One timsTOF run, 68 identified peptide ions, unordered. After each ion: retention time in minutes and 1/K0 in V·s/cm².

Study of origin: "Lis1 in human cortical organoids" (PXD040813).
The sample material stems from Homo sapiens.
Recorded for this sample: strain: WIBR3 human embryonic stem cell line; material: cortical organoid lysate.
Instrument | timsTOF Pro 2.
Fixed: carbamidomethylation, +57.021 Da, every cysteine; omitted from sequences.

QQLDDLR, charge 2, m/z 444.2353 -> 1/K0 0.774, RT 17.3 min
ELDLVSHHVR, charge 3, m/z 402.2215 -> 1/K0 0.697, RT 20.8 min
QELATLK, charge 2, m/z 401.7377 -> 1/K0 0.754, RT 15.5 min
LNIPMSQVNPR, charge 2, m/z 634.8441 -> 1/K0 0.912, RT 42.9 min
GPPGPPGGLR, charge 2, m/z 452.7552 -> 1/K0 0.749, RT 19.4 min
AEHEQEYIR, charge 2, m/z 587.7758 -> 1/K0 0.873, RT 8.1 min
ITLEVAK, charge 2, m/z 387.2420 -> 1/K0 0.753, RT 26.1 min
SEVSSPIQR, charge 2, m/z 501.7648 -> 1/K0 0.787, RT 15.7 min
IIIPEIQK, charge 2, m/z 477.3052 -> 1/K0 0.792, RT 45.6 min
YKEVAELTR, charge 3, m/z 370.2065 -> 1/K0 0.729, RT 16.7 min
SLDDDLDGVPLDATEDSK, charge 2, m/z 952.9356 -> 1/K0 1.119, RT 56.7 min
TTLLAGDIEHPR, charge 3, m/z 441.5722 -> 1/K0 0.720, RT 32.5 min
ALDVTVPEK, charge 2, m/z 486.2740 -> 1/K0 0.783, RT 30.9 min
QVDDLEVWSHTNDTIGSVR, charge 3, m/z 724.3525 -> 1/K0 0.893, RT 54.6 min
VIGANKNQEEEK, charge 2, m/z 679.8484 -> 1/K0 0.929, RT 3.7 min
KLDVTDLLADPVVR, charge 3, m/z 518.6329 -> 1/K0 0.788, RT 65.6 min
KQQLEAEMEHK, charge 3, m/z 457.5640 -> 1/K0 0.721, RT 7.9 min
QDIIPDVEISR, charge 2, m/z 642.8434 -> 1/K0 0.894, RT 54.2 min
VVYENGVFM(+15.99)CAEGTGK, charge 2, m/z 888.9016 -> 1/K0 1.028, RT 40.2 min
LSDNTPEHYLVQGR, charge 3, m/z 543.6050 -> 1/K0 0.776, RT 33.4 min
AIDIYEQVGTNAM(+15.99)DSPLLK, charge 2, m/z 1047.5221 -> 1/K0 1.145, RT 62.2 min
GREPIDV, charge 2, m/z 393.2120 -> 1/K0 0.704, RT 19.9 min
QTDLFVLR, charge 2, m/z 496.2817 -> 1/K0 0.816, RT 50.8 min
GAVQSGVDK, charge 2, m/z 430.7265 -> 1/K0 0.733, RT 2.7 min
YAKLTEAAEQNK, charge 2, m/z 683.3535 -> 1/K0 0.941, RT 11.5 min
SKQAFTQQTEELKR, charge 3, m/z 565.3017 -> 1/K0 0.793, RT 13.6 min
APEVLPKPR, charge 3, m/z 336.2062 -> 1/K0 0.686, RT 15.9 min
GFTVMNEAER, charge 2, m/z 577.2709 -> 1/K0 0.860, RT 30.9 min
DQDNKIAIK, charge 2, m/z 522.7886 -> 1/K0 0.839, RT 10.0 min
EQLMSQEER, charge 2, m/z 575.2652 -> 1/K0 0.880, RT 13.3 min
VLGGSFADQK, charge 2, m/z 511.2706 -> 1/K0 0.821, RT 22.9 min
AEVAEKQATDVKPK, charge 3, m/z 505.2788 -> 1/K0 0.778, RT 7.6 min
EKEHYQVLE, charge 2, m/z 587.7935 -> 1/K0 0.870, RT 16.4 min
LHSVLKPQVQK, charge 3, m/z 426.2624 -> 1/K0 0.733, RT 13.1 min
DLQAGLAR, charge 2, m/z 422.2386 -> 1/K0 0.779, RT 22.0 min
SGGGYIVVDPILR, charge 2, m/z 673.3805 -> 1/K0 0.914, RT 60.3 min
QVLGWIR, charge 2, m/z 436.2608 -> 1/K0 0.762, RT 46.2 min
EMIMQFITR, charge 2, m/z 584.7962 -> 1/K0 0.850, RT 59.8 min
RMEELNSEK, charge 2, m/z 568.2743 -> 1/K0 0.841, RT 5.6 min
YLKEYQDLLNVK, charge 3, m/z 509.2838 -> 1/K0 0.781, RT 52.2 min
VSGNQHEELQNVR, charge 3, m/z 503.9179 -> 1/K0 0.792, RT 10.3 min
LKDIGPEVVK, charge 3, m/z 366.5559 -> 1/K0 0.705, RT 24.2 min
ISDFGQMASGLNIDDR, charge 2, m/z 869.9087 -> 1/K0 1.044, RT 58.2 min
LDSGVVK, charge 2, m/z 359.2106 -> 1/K0 0.688, RT 10.1 min
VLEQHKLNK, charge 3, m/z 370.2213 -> 1/K0 0.676, RT 4.0 min
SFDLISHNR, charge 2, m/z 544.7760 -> 1/K0 0.846, RT 26.2 min
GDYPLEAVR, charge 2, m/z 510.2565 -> 1/K0 0.808, RT 34.3 min
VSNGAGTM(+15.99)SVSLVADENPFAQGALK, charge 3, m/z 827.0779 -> 1/K0 0.948, RT 63.3 min
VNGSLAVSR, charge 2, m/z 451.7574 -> 1/K0 0.781, RT 12.7 min
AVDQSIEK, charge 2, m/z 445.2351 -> 1/K0 0.749, RT 7.8 min
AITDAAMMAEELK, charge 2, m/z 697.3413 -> 1/K0 0.987, RT 55.2 min
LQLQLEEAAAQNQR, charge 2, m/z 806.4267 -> 1/K0 1.006, RT 42.5 min
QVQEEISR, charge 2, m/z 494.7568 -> 1/K0 0.801, RT 9.7 min
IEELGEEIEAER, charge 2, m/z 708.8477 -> 1/K0 0.945, RT 41.8 min
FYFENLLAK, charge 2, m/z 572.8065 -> 1/K0 0.898, RT 65.8 min
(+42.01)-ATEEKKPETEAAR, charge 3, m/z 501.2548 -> 1/K0 0.784, RT 7.5 min
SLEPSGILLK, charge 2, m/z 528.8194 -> 1/K0 0.829, RT 48.8 min
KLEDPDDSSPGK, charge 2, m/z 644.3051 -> 1/K0 0.889, RT 8.0 min
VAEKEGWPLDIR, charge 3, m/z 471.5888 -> 1/K0 0.746, RT 45.4 min
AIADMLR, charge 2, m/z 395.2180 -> 1/K0 0.726, RT 36.6 min
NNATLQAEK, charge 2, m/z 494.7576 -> 1/K0 0.803, RT 4.4 min
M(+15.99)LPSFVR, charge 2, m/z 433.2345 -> 1/K0 0.764, RT 35.9 min
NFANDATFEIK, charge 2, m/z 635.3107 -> 1/K0 0.894, RT 46.1 min
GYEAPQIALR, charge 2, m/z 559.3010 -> 1/K0 0.857, RT 40.6 min
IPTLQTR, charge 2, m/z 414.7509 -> 1/K0 0.742, RT 21.1 min
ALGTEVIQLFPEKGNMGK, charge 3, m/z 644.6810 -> 1/K0 0.863, RT 60.0 min
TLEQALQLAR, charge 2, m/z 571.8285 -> 1/K0 0.860, RT 47.8 min
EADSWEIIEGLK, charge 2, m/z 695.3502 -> 1/K0 0.933, RT 64.2 min